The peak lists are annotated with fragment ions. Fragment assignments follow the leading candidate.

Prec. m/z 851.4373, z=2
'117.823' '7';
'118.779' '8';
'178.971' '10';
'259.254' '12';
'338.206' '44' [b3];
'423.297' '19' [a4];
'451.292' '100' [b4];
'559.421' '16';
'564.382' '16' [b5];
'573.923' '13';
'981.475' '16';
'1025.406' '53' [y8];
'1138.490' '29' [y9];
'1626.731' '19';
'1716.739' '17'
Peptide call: [Gln->pyro-Glu]-QLLLLLC[Carbamidomethyl]SEENMQK
Probability: 90%
Other contenders: none
Modifications: cyclisation to pyroglutamate on the N-terminus and carbamidomethylation on C7
Elemental formula: C73H124N18O24S2
Calculated monoisotopic mass: 1700.8477 Da
Error: +7.2 ppm
Matched intensity: 69%
Cleavages seen: 4 of 13
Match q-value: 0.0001
Protein match: Leucine-rich PPR motif-containing protein, mitochondrial (Lrpprc, Q6PB66)
Species: Mus musculus

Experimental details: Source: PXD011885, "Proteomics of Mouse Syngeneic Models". Taxonomy: Mus musculus. Experimental condition: strain: F9; tumor type: teratocarcinoma; extract: membrane-enriched fraction. The digesting enzyme was trypsin. Spectra were recorded on Q Exactive using HCD fragmentation.